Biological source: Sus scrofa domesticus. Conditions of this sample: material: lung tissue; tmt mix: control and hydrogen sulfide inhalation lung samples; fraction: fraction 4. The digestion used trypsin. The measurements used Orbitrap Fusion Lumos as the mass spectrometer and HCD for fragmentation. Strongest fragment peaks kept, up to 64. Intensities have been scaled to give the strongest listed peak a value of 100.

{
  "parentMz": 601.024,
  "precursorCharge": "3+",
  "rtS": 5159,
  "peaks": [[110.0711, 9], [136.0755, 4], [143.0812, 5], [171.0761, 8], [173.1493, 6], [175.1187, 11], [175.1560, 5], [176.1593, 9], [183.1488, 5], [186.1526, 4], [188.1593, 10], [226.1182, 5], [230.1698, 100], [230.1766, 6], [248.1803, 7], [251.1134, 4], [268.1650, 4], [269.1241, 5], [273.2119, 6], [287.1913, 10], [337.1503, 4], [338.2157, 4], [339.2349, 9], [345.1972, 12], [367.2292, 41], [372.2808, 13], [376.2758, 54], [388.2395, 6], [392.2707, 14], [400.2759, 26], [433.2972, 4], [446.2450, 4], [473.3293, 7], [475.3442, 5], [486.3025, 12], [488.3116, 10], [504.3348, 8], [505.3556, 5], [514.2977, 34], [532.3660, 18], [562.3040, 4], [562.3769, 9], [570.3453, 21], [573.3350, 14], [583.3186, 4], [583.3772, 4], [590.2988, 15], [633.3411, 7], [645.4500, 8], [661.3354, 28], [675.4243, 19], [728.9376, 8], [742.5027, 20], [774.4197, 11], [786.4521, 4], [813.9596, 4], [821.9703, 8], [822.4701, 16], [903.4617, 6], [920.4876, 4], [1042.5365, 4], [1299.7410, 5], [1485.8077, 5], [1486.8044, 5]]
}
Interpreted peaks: y1+ (376.28), y2+ (475.34), y3+ (532.37), y4+ (645.45), y5+ (742.50), y12++ (728.94), b1+ (345.20), b2+ (446.25), b4+ (590.30), b5+ (661.34), b6+ (774.42), b7+ (903.46), b8-NH3+ (1042.54), a4+ (562.30), a5+ (633.34), internal-PLG (268.17), intact tag (230.17)
Peptide matches:
1. [TMT6plex]-DTGSAIERPLGVK[TMT6plex], 99%
Calculated mass: 1800.0511 Da; Matched intensity: 41%; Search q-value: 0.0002; Observed mass: 1800.050 Da